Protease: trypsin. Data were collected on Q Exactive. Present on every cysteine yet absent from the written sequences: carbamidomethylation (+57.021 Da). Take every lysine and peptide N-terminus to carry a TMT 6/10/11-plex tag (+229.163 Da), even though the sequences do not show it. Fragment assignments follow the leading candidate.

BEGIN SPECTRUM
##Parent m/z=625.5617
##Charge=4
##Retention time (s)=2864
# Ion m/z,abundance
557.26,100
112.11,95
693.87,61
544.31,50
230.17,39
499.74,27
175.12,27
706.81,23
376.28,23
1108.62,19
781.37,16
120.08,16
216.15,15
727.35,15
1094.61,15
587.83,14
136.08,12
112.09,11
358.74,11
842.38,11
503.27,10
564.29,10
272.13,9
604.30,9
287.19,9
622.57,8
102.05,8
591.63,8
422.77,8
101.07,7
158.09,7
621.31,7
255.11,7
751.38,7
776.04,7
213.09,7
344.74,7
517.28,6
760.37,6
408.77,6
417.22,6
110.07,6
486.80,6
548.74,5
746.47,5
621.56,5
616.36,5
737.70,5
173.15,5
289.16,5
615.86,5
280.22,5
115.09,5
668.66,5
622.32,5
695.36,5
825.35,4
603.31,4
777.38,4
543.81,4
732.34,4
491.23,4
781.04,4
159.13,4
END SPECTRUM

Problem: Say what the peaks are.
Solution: 175.12 = y1 +R; 289.16 = y2 +N; 417.22 = y3 +Q; 564.29 = y4 +F; 727.35 = y5 +Y; 842.38 = y6 +D; 499.74 = y7^2 +R; 557.26 = y8^2 +D; 706.81 = y11^2 +SPD; 358.74 = b2^2 +KE; 422.77 = b3^2 +Q; 486.80 = b4^2 +Q; 544.31 = b5^2 +D; 587.83 = b6^2 +S; 693.87 = b8^2 +PD; 751.38 = b9^2 +D; 591.63 = b11^3 +RD; 737.70 = b14^3 +YFQ; 158.09 = y1-NH3; 272.13 = y2-NH3; 825.35 = y6-NH3; 491.23 = y7-NH3^2; 548.74 = y8-NH3^2; 621.31 = prec-NH3^4; 213.09 = PD internal; 101.07 = immonium Q; 102.05 = immonium E; 112.09 = immonium R-NH3; 120.08 = immonium F; 136.08 = immonium Y; 230.17 = whole tag; 621.56 = prec-NH3^4 isotope

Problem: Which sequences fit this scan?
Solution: KEQQDSPDDRDYFQNR (0.99)

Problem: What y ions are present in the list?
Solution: y1, y2, y3, y4, y5, y6, y7, y8 and y11.

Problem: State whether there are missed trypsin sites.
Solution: After K1 and R10; 2 in total.

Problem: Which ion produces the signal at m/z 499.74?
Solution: What appears at m/z 499.74 is y7^2, namely the last 7 residues (RDYFQNR), charge 2+.

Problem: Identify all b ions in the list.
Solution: b2, b3, b4, b5, b6, b8, b9, b11 and b14.